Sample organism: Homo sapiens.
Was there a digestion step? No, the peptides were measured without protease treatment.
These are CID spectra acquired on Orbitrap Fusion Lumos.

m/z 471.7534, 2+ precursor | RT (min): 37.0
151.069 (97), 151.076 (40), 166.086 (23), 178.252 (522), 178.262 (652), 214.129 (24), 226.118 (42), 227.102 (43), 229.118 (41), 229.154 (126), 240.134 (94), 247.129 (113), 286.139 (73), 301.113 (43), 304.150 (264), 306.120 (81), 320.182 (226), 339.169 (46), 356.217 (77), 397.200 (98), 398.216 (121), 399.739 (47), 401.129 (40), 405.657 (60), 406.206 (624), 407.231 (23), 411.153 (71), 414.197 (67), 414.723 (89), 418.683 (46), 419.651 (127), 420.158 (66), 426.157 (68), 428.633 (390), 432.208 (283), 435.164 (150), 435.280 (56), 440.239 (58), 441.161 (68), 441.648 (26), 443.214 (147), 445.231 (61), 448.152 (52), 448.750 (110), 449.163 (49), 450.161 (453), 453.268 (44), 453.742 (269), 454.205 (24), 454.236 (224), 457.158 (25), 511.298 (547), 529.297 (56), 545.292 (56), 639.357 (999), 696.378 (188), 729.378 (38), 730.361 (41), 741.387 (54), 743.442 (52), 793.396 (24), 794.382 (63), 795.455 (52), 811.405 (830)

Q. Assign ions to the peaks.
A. 247.129 y2, 304.150 y3, 432.208 y4, 545.292 y5, 729.378 y7, 214.129 b2, 398.216 b4, 511.298 b5, 639.357 b6, 320.182 b6++, 696.378 b7, 811.405 b8, 406.206 b8++, 229.118 y2-H2O, 286.139 y3-H2O, 414.197 y4-H2O, 793.396 b8-H2O, 794.382 b8-NH3, 397.200 b8-H2O++, 301.113 internal QGD

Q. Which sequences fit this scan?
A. RGPSLQGDL (0.99)